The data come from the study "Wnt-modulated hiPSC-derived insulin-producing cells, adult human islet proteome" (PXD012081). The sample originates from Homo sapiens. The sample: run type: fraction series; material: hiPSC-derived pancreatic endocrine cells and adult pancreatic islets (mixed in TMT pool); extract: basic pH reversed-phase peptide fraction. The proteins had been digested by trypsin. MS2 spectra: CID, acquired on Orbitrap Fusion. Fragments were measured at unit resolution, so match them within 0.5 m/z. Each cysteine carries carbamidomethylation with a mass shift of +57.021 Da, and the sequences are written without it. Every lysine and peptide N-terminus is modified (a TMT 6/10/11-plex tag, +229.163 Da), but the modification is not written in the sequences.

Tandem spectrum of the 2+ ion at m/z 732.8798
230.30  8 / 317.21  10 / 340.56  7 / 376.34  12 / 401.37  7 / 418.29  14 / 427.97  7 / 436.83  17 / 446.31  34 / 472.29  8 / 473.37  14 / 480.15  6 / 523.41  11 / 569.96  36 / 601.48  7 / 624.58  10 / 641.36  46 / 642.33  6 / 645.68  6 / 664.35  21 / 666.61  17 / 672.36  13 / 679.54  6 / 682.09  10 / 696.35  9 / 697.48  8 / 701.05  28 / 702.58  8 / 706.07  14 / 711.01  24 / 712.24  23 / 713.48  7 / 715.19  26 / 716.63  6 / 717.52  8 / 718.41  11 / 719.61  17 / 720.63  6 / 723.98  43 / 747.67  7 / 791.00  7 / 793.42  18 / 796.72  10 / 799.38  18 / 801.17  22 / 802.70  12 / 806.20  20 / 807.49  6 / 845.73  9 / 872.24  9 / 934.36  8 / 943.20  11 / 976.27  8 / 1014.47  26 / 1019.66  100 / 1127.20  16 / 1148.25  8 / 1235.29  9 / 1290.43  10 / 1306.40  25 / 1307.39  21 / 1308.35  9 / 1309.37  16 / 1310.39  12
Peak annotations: y6 = 664.35, y7 +E = 793.42, y9 +PE = 1019.66, b1 +S = 317.21, b2 +E = 446.31, b4 +PE = 672.36, b5 +E = 801.17, b6 +A = 872.24, b8 +AA = 1014.47, b10 +LY = 1290.43, a2 = 418.29, prec-H2O++ = 723.98
Potential peptides: {"SEPEEAAALYR": "99%"}
Monoisotopic mass: 1463.7459 Da
Mass error: -0.6 ppm
Bonds covered: 7 of 10
Neutral mass: 1463.745 Da